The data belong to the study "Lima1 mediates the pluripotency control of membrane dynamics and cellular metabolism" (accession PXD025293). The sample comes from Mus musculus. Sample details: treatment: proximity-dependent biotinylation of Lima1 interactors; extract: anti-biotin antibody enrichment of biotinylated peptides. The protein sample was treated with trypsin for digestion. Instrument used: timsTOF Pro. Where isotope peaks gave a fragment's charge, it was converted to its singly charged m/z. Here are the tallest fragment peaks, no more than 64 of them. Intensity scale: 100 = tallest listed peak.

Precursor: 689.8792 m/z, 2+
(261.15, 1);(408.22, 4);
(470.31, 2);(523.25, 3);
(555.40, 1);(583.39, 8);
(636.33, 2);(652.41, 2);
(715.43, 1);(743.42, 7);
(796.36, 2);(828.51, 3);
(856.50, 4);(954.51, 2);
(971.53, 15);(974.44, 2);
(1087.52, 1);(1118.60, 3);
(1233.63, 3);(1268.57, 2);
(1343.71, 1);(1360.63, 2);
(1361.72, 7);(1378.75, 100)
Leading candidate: RLSLLC(+57.02)IDFNK
P(correct): 0.99
Alternative assignments: -
Formula: C61H103N17O17S
Mass error: -0.0 ppm
Intensity explained: 88%
Bond coverage: 6 of 10
Protein's organism: Mus musculus
Observed mass: 1377.744 Da
Order not fixed by the main ion series: R1-L4, N10-K11
Identified fragments:
| m/z | ion |
|---|---|
| 261.15 | y2+ |
| 408.22 | y3+ |
| 523.25 | y4+ |
| 636.33 | y5+ |
| 796.36 | y6+ |
| 470.31 | b4+ |
| 583.39 | b5+ |
| 743.42 | b6+ |
| 856.50 | b7+ |
| 971.53 | b8+ |
| 1118.60 | b9+ |
| 954.51 | b8-NH3+ |
| 555.40 | a5+ |
| 715.43 | a6+ |
| 828.51 | a7+ |
| 1378.75 | precursor+ |